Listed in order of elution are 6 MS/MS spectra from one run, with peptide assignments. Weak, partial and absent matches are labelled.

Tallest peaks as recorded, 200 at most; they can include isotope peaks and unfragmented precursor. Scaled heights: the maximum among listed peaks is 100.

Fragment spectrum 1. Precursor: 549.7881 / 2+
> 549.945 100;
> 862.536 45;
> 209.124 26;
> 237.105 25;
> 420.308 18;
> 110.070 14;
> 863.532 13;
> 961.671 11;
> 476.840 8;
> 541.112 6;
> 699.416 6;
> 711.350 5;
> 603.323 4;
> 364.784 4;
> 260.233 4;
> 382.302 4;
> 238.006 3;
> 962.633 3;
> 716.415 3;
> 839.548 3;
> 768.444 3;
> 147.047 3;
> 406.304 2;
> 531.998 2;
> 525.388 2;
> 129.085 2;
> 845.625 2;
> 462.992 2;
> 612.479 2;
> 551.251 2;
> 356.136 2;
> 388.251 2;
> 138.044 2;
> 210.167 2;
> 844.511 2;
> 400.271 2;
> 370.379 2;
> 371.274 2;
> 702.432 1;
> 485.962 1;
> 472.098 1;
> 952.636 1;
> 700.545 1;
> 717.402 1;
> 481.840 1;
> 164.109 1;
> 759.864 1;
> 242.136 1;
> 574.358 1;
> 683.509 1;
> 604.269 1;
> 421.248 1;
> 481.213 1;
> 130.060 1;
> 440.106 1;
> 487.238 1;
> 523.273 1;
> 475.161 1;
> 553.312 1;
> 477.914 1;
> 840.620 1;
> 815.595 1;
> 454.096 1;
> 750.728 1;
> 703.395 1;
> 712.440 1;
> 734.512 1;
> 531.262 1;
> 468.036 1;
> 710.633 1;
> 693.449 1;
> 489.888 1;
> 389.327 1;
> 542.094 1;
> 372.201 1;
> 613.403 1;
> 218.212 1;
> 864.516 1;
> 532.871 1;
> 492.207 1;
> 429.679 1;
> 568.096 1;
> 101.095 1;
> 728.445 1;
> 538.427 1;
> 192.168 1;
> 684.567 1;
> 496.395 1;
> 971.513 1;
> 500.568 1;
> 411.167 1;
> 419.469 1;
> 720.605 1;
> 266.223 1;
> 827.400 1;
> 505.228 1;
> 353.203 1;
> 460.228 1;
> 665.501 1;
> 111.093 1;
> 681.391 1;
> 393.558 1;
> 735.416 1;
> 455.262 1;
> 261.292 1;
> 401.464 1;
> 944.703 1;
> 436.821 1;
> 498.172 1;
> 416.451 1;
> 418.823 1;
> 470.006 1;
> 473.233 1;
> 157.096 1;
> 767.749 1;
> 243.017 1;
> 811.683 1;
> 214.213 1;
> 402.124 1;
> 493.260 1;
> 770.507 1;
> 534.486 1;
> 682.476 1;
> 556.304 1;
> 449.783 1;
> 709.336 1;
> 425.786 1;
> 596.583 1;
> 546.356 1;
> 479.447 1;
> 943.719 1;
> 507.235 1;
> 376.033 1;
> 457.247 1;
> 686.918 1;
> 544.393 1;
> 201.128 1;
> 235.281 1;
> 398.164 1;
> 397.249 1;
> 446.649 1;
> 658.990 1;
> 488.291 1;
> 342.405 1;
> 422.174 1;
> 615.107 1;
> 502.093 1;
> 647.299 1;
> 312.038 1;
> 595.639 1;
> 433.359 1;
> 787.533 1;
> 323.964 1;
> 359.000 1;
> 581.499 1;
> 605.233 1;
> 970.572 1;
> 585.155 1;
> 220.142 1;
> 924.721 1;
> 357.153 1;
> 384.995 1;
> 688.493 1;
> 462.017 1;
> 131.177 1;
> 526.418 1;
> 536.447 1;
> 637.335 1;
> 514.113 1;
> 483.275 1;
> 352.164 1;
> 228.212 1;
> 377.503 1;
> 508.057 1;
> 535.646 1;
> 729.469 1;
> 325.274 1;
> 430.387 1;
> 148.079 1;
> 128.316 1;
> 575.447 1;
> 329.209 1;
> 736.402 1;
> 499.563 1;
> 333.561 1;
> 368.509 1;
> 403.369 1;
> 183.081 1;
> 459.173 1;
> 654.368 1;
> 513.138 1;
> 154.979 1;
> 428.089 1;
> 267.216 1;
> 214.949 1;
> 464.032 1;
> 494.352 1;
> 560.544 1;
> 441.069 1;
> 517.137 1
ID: HVYSSHQLK (confidence 0.80)
Marked peaks: y3 +QLK 388.251 | b4 487.238 | a3 372.201 | imm. H 110.070

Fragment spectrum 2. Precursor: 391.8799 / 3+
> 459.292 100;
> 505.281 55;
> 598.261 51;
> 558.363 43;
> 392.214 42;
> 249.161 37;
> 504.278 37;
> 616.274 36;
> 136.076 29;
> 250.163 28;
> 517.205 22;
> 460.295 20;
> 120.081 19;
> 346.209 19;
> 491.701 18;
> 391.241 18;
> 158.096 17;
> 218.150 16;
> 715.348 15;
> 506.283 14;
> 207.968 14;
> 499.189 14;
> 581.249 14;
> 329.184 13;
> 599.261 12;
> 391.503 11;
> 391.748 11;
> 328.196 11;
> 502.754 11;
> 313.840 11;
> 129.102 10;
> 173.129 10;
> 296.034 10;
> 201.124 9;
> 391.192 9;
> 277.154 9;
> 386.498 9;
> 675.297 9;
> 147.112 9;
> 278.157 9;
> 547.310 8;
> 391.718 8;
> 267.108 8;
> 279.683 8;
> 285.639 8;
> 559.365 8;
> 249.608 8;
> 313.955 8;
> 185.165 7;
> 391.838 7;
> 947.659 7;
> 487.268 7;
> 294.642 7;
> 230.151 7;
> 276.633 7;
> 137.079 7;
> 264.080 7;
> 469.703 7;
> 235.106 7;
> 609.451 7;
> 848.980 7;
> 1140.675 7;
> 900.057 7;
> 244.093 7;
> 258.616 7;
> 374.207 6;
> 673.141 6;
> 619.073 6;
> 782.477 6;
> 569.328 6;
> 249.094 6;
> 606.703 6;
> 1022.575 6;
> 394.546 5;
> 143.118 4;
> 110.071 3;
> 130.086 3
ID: EHYSVVIQAK (confidence 0.99)
PTMs: none; Matched intensity: 44%; Cleavages seen: 7 of 9
Marked peaks: y1 +K 147.112 | y2 +A 218.150 | y3 +Q 346.209 | y4 +I 459.292 | y4^2+ 230.151 | y5 +V 558.363 | y5^2+ 279.683 | b2 +EH 267.108 | b4 +YS 517.205 | b5 +V 616.274 | b6 +V 715.348 | y1-H2O 129.102 | y1-NH3 130.086 | y2-NH3 201.124 | y3-H2O 328.196 | y3-NH3 329.184 | b2-H2O 249.094 | b4-H2O 499.189 | b5-H2O 598.261 | imm. H 110.071 | imm. Y 136.076 | imm. Y M+1 137.079 | y4 M+1 460.295 | y5 M+1 559.365 | b5-H2O M+1 599.261

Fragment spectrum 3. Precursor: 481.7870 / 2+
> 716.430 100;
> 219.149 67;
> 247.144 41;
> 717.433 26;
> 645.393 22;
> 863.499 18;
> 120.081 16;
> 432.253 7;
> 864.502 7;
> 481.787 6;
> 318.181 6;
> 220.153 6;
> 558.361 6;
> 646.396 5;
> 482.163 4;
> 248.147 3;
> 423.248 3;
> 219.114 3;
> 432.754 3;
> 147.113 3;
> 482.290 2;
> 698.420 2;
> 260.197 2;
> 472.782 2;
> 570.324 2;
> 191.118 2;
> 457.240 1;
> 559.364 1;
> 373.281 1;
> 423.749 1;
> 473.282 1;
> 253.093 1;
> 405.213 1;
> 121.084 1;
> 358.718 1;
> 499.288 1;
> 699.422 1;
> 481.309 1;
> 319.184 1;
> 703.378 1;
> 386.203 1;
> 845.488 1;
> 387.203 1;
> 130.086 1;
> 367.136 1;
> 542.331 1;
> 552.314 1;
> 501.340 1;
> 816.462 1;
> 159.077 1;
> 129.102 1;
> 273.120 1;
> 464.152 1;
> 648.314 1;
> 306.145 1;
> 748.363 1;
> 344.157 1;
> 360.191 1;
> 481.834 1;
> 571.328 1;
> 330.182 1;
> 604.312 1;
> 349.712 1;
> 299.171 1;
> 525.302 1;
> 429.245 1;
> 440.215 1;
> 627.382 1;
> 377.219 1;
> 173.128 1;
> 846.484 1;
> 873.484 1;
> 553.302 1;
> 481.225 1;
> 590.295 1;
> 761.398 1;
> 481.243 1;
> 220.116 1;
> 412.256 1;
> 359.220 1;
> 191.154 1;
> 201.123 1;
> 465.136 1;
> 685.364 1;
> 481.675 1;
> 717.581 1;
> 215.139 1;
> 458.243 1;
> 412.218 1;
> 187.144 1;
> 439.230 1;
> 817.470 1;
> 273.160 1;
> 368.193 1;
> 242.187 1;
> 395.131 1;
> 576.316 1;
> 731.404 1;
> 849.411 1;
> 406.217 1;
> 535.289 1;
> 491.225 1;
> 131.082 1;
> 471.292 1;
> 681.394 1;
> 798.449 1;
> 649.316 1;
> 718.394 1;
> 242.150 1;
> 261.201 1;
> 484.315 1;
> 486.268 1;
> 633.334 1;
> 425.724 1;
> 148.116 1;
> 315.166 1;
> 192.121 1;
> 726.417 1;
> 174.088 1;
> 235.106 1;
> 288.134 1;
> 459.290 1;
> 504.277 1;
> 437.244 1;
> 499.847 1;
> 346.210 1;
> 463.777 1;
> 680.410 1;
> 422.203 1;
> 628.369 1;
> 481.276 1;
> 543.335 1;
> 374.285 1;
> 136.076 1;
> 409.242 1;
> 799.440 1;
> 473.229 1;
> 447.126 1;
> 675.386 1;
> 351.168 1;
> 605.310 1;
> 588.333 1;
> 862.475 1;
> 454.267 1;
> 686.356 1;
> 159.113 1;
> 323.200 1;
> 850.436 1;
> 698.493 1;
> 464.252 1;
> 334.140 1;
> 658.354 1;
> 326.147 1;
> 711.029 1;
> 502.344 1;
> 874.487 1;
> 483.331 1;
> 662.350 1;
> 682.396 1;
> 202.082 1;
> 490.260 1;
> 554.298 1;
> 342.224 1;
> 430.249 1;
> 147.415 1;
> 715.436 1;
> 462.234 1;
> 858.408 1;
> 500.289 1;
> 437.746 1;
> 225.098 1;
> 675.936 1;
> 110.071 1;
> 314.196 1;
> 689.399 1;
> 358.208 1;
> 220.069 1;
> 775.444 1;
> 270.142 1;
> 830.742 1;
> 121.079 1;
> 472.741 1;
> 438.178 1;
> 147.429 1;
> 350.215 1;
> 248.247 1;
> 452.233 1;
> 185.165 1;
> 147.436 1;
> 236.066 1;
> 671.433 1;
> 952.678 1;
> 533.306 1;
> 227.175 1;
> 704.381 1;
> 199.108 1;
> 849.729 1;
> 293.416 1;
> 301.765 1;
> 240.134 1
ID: VFASGQLLK (confidence 0.99)
PTMs: none; Matched intensity: 94%; Cleavages seen: 8 of 8
Marked peaks: y1 +K 147.113 | y2 +L 260.197 | y3 +L 373.281 | y4 +Q 501.340 | y5 +G 558.361 | y6 +S 645.393 | y6^2+ 323.200 | y7 +A 716.430 | y7^2+ 358.718 | y8 +F 863.499 | y8^2+ 432.253 | b2 +VF 247.144 | b3 +A 318.181 | b4 +S 405.213 | b5 +G 462.234 | b6 +Q 590.295 | b7 +L 703.378 | b8 +L 816.462 | y1-H2O 129.102 | y1-NH3 130.086 | y2-H2O 242.187 | y4-H2O 483.331 | y4-NH3 484.315 | y6-H2O 627.382 | y6-NH3 628.369 | y6-H2O^2+ 314.196 | y7-H2O 698.420 | y7-H2O^2+ 349.712 | y8-H2O 845.488 | y8-H2O^2+ 423.248 | b7-H2O 685.364 | b7-NH3 686.356 | b8-H2O 798.449 | b8-NH3 799.440 | a2 219.149 | a4 377.219 | a7 675.386 | precursor-H2O^2+ 472.782 | precursor^2+ 481.787 | int. AS-CO 131.082 | int. AS 159.077 | int. FA-CO 191.118 | int. FA 219.114 | int. LL 227.175 | int. QL 242.150 | int. SGQ 273.120 | int. FAS-H2O 288.134 | int. GQL 299.171 | int. FAS 306.145 | int. ASGQ 344.157 | int. SGQL 386.203 | int. GQLL 412.256 | imm. F 120.081 | imm. F M+1 121.084 | int. FA-CO M+1 192.121 | int. FA M+1 220.116 | a2 M+1 220.153 | b2 M+1 248.147 | y2 M+1 261.201 | b3 M+1 319.184 | y7-H2O^2+ M+1 350.215 | y7^2+ M+1 359.220 | y3 M+1 374.285 | b4 M+1 406.217 | y8-H2O^2+ M+1 423.749 | y8^2+ M+1 432.754 | precursor-H2O^2+ M+1 473.282 | precursor^2+ M+1 482.290 | y4 M+1 502.344 | y5 M+1 559.364 | y6 M+1 646.396 | y7-H2O M+1 699.422 | b7 M+1 704.381 | y7 M+1 717.433 | b8 M+1 817.470 | y8-H2O M+1 846.484 | y8 M+1 864.502

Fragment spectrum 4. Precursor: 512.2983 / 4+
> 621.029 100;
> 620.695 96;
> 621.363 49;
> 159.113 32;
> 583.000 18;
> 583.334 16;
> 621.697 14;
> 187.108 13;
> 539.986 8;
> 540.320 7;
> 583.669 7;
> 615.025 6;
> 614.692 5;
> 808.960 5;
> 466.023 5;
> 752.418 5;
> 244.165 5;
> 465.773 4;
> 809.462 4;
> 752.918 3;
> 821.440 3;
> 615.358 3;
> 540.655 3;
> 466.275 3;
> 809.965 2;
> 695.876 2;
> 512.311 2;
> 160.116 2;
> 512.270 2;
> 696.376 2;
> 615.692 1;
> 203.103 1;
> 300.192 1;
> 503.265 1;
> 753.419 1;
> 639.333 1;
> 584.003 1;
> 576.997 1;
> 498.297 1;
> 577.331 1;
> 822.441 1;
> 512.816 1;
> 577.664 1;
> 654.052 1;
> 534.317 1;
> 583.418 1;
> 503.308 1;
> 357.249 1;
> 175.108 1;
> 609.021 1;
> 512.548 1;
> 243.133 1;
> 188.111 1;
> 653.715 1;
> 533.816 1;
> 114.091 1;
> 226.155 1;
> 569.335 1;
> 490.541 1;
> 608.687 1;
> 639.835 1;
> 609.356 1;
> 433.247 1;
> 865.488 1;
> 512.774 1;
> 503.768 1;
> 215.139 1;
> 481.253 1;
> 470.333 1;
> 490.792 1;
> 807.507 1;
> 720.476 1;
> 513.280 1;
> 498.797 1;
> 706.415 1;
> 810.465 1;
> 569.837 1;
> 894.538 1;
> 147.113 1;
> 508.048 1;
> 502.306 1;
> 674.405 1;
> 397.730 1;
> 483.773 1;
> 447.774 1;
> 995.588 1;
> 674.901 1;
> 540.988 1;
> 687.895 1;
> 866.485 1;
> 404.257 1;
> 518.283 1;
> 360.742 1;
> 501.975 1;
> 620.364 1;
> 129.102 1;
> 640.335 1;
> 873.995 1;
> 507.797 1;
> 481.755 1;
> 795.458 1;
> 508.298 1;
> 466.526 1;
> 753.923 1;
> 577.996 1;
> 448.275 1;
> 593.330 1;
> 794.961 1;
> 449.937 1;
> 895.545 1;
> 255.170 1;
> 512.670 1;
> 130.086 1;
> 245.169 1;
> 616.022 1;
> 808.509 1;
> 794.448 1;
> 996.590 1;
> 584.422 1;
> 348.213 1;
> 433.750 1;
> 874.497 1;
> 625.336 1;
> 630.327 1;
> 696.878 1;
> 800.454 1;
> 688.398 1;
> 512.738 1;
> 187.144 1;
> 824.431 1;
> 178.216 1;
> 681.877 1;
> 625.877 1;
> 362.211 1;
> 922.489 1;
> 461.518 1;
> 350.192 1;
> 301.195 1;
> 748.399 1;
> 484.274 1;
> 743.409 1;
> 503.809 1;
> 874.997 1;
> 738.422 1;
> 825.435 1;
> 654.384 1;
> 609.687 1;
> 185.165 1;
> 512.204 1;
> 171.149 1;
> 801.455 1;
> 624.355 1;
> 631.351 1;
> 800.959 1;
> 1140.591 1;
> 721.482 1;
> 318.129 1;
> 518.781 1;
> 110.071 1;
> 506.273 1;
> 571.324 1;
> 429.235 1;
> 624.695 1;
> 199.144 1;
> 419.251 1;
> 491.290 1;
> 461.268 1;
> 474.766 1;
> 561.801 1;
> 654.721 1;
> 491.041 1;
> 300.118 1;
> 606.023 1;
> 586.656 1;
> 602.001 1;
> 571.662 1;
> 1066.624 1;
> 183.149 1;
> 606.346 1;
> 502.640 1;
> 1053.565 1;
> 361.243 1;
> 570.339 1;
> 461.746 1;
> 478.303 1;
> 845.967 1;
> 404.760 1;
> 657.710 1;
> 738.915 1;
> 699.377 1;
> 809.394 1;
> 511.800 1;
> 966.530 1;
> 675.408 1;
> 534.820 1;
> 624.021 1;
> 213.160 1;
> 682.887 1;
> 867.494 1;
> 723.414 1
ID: SVLENRPLAATSSHLLLPK (confidence 0.90)
PTMs: none; Matched intensity: 82%; Cleavages seen: 18 of 18
Marked peaks: y1 +K 147.113 | y2 +P 244.165 | y3 +L 357.249 | y4 +L 470.333 | y5 +L 583.418 | y6 +H 720.476 | y6^2+ 360.742 | y7 +S 807.507 | y7^2+ 404.257 | y8 +S 894.538 | y8^2+ 447.774 | y9 +T 995.588 | y9^2+ 498.297 | y10 +A 1066.624 | y10^2+ 533.816 | y11^2+ +A 569.335 | y12^2+ +L 625.877 | y13^2+ +P 674.405 | y13^3+ 449.937 | y14^3+ +R 501.975 | y15^3+ +N 539.986 | y16^2+ +E 873.995 | y16^3+ 583.000 | y17^3+ +L 620.695 | y17^4+ 465.773 | y18^3+ +V 653.715 | y18^4+ 490.541 | b2 +SV 187.108 | b3 +L 300.192 | b4 +E 429.235 | b6 +NR 699.377 | b6^2+ 350.192 | y1-H2O 129.102 | y1-NH3 130.086 | y2-H2O 226.155 | y16-NH3^2+ 865.488 | a2 159.113 | precursor-H2O^4+ 507.797 | int. VL-CO 185.165 | int. VL 213.160 | int. LE-CO 215.139 | int. LE 243.133 | int. LENR 513.280 | imm. H 110.071 | a2 M+1 160.116 | b2 M+1 188.111 | y2 M+1 245.169 | b3 M+1 301.195 | y6^2+ M+1 361.243 | y7^2+ M+1 404.760 | y8^2+ M+1 448.275 | y17^4+ M+1 466.023 | y17^4+ M+2 466.275 | y17^4+ M+3 466.526 | y18^4+ M+1 490.792 | y18^4+ M+2 491.041 | y18^4+ M+3 491.290 | y9^2+ M+1 498.797 | y14^3+ M+1 502.306 | y14^3+ M+2 502.640 | precursor-H2O^4+ M+1 508.048 | precursor-H2O^4+ M+2 508.298 | y10^2+ M+1 534.317 | y10^2+ M+2 534.820 | y15^3+ M+1 540.320 | y15^3+ M+2 540.655 | y15^3+ M+3 540.988 | y11^2+ M+1 569.837 | y11^2+ M+2 570.339 | y16^3+ M+1 583.334 | y16^3+ M+2 583.669 | y16^3+ M+3 584.003 | y5 M+1 584.422 | y17^3+ M+1 621.029 | y17^3+ M+2 621.363 | y17^3+ M+3 621.697 | y18^3+ M+1 654.052 | y18^3+ M+2 654.384 | y18^3+ M+3 654.721 | y13^2+ M+1 674.901 | y13^2+ M+2 675.408 | y6 M+1 721.482 | y7 M+1 808.509 | y16^2+ M+1 874.497 | y16^2+ M+2 874.997 | y8 M+1 895.545 | y9 M+1 996.590

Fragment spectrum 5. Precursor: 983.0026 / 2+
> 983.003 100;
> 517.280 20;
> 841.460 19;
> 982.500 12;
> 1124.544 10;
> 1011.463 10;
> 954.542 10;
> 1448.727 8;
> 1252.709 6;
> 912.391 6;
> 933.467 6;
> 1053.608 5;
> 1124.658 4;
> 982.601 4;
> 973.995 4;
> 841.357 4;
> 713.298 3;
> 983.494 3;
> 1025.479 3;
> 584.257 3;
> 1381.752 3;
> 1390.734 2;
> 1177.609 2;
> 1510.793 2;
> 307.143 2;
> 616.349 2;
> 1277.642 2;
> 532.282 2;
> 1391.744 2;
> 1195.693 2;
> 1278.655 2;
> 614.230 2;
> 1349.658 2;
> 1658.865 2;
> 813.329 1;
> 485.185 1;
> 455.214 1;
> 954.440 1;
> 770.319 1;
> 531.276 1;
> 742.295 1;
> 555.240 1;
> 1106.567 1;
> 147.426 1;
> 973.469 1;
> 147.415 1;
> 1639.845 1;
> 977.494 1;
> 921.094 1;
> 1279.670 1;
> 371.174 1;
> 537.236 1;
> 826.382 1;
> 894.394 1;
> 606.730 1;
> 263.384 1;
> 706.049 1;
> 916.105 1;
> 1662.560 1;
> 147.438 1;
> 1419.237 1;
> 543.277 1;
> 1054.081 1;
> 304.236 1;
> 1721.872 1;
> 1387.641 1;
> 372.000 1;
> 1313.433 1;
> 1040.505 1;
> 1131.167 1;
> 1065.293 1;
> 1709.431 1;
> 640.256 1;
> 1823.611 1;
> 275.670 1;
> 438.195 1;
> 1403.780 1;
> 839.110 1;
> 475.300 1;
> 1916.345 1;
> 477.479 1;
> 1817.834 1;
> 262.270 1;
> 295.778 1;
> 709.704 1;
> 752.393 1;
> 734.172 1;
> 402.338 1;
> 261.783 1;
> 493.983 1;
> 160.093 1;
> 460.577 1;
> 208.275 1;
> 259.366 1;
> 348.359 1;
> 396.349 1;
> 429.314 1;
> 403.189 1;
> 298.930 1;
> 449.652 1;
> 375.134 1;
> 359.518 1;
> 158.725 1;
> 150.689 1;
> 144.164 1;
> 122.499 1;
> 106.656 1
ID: VPEEEEGAAVLPGAVPLC[Carbamidomethyl]K (confidence 0.99)
PTMs: carbamidomethylation on C18; Matched intensity: 71%; Cleavages seen: 13 of 18
Marked peaks: y2 +C[Carbamidomethyl]K 307.143 | y4 +PL 517.280 | y5 +V 616.349 | y8 +PGA 841.460 | y9 +L 954.542 | y10 +V 1053.608 | y11 +A 1124.658 | y12 +A 1195.693 | y13 +G 1252.709 | y14 +E 1381.752 | y15 +E 1510.793 | y16 +E 1639.845 | y18^2+ +PE 933.467 | b4 455.214 | b5 +E 584.257 | b6 +E 713.298 | b7 +G 770.319 | b8 +A 841.357 | b9 +A 912.391 | b10 +V 1011.463 | b11 +L 1124.544 | b14 +PGA 1349.658 | b15 +V 1448.727 | b17 +PL 1658.865 | precursor-H2O^2+ 973.995 | precursor^2+ 983.003 | int. PLC[Carbamidomethyl] 371.174 | int. PEEE 485.185 | int. PEEEE 614.230

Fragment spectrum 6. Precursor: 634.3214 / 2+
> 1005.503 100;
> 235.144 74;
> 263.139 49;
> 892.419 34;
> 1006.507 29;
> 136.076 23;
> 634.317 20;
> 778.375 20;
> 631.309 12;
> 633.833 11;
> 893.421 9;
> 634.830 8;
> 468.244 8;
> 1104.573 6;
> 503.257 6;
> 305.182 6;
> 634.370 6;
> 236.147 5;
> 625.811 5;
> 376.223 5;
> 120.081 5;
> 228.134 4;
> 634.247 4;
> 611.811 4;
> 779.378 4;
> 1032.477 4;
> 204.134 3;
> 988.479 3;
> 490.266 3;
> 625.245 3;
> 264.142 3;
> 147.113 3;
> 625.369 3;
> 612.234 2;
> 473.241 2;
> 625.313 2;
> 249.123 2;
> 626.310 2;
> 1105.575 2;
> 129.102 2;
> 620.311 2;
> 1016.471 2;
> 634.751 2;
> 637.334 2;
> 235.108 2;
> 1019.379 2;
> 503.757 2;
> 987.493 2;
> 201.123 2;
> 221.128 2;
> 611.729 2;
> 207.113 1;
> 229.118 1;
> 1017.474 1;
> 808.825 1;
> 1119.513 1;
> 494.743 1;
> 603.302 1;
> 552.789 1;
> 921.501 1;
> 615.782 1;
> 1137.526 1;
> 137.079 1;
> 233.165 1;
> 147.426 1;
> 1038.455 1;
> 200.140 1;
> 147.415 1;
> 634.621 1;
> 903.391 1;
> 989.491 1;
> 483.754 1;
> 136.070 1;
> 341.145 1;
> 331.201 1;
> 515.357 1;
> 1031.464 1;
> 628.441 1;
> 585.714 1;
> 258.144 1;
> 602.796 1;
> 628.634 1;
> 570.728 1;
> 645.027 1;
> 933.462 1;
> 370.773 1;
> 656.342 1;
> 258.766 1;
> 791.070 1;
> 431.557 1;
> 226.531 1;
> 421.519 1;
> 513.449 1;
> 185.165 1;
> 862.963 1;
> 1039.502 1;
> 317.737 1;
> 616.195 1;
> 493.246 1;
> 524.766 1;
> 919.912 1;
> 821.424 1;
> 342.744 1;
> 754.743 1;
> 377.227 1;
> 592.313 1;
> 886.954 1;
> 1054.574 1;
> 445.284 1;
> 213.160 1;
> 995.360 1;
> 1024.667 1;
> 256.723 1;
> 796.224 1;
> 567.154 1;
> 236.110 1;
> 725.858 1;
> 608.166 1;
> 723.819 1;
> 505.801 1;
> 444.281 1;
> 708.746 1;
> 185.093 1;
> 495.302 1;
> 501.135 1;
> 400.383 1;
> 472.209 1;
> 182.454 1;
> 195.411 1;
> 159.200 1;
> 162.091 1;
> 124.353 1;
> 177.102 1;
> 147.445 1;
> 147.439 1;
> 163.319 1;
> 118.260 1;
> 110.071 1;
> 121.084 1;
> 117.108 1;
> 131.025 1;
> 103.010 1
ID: YVLNFYYTGK (confidence 0.99)
PTMs: none; Matched intensity: 77%; Cleavages seen: 9 of 9
Marked peaks: y1 +K 147.113 | y2 +G 204.134 | y3 +T 305.182 | y4 +Y 468.244 | y5 +Y 631.309 | y6 +F 778.375 | y7 +N 892.419 | y8 +L 1005.503 | y8^2+ 503.257 | y9 +V 1104.573 | y9^2+ 552.789 | b2 +YV 263.139 | b3 +L 376.223 | b4 +N 490.266 | b5 +F 637.334 | y1-H2O 129.102 | y8-H2O 987.493 | y8-NH3 988.479 | y8-NH3^2+ 494.743 | b4-NH3 473.241 | b5-NH3 620.311 | a2 235.144 | precursor-H2O^2+ 625.313 | precursor-NH3^2+ 625.811 | precursor^2+ 634.317 | int. VL-CO 185.165 | int. LN-CO 200.140 | int. VL 213.160 | int. LN 228.134 | imm. F 120.081 | imm. Y 136.076 | imm. F M+1 121.084 | imm. Y M+1 137.079 | a2 M+1 236.147 | b2 M+1 264.142 | b3 M+1 377.227 | y8^2+ M+1 503.757 | precursor-NH3^2+ M+1 626.310 | y6 M+1 779.378 | y7 M+1 893.421 | y8 M+1 1006.507 | y9 M+1 1105.575

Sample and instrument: Fragmentation = HCD. These are synthetic peptides, not a digest.